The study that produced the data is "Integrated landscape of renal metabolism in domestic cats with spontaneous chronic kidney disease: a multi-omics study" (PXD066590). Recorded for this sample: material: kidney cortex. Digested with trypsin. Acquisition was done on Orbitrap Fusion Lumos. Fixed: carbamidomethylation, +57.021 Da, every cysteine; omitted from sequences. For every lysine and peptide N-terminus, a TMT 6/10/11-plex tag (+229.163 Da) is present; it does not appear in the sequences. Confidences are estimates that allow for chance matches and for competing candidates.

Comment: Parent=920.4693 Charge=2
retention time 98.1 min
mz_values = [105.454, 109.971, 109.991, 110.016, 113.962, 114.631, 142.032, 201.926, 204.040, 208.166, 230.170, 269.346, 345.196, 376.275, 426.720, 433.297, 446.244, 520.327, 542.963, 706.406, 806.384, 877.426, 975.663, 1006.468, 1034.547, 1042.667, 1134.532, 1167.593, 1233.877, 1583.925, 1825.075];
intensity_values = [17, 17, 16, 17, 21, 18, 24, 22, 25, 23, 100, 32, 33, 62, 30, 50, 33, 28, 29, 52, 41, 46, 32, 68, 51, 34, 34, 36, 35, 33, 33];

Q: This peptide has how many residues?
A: Length: 12 residues.

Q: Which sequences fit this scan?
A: DTSCLAEQWSGK
ID confidence: 99%

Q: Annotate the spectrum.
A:
376.275,y1
433.297,y2
520.327,y3
706.406,y4
1034.547,y7
345.196,b1
446.244,b2
806.384,b5
877.426,b6
1006.468,b7
1134.532,b8
230.170,cleaved tag

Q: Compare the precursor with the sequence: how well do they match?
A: m/z (calc) = 920.4692; error = +0.1 ppm.

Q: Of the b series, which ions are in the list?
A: b1, b2, b5, b6, b7 and b8.

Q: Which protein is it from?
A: Protein canopy homolog 3 (CNPY3, A0ABI8AFZ5), residues 207 to 218.